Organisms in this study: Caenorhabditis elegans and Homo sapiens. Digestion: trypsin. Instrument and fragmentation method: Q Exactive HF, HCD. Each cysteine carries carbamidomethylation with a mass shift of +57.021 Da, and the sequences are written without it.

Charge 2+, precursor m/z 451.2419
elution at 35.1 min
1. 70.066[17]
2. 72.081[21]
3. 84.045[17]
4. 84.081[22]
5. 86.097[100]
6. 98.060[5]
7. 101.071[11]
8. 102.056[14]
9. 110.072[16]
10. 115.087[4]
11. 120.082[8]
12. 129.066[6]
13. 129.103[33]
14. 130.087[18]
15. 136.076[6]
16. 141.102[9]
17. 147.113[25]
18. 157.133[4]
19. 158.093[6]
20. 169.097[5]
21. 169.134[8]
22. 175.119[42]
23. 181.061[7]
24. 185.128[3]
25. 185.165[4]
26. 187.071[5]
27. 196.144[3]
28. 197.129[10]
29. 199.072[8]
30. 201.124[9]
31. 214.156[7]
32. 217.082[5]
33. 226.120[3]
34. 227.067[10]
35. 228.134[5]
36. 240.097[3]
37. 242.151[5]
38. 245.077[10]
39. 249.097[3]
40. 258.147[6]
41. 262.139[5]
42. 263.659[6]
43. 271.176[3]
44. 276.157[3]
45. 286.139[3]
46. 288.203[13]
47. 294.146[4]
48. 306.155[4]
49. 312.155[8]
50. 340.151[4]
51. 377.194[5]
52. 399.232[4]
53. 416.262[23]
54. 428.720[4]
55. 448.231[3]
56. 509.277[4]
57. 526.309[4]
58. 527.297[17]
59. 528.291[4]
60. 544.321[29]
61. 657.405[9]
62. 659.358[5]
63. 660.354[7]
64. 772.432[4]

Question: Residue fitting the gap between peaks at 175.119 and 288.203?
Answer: For a gap of 113.084, the match is leucine or isoleucine (L/I), with residue mass 113.084.

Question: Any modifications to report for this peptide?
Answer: Modifications to report: none.

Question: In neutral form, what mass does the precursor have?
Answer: Mass (neutral) 900.469 Da, computed as (m/z − 1.00728) × 2.

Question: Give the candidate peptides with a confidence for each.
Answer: EDIQQIR (secure)

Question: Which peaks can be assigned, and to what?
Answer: 175.119 -> y1; 288.203 -> y2; 416.262 -> y3; 544.321 -> y4; 657.405 -> y5; 772.432 -> y6; 245.077 -> b2; 158.093 -> y1-NH3; 271.176 -> y2-NH3; 399.232 -> y3-NH3; 526.309 -> y4-H2O; 527.297 -> y4-NH3; 227.067 -> b2-H2O; 340.151 -> b3-H2O; 102.056 -> a1; 217.082 -> a2; 214.156 -> int. IQ-CO; 242.151 -> int. IQ; 84.045 -> E-H2O immonium; 86.097 -> L/I immonium; 101.071 -> Q immonium